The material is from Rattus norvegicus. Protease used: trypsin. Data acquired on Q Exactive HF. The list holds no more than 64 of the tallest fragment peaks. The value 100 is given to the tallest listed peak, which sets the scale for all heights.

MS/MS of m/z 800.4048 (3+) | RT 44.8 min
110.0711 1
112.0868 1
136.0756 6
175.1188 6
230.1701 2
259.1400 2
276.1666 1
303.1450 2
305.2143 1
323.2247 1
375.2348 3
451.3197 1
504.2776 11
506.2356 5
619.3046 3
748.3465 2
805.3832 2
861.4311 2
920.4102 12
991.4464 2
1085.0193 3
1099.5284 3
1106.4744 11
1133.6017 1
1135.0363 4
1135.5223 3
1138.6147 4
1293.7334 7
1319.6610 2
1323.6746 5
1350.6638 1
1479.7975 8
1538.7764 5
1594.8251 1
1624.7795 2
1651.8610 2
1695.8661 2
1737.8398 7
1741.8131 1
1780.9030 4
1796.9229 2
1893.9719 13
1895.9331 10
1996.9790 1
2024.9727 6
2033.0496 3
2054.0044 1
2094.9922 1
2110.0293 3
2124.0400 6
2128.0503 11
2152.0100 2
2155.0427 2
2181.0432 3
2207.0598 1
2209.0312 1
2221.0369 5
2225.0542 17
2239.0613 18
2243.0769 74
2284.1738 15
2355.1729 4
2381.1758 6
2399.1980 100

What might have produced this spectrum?
DAYRPTTDADK[TMTpro]IEDEVTR - very strong

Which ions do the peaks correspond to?
- 175.1188: y1
- 276.1666: y2
- 375.2348: y3
- 504.2776: y4
- 619.3046: y5
- 748.3465: y6
- 861.4311: y7
- 1293.7334: y8
- 1479.7975: y10
- 1594.8251: y11
- 1695.8661: y12
- 1796.9229: y13
- 1893.9719: y14
- 2284.1738: y17
- 506.2356: b4
- 805.3832: b7
- 920.4102: b8
- 991.4464: b9
- 1106.4744: b10
- 1538.7764: b11
- 1651.8610: b12
- 1780.9030: b13
- 1895.9331: b14
- 2024.9727: b15
- 2124.0400: b16
- 259.1400: y2-NH3
- 2033.0496: y15-NH3
- 2207.0598: b17-H2O
- 1996.9790: a15
- 2399.1980: precursor
- 112.0868: immonium R-NH3
- 136.0756: immonium Y
- 305.2143: tag ion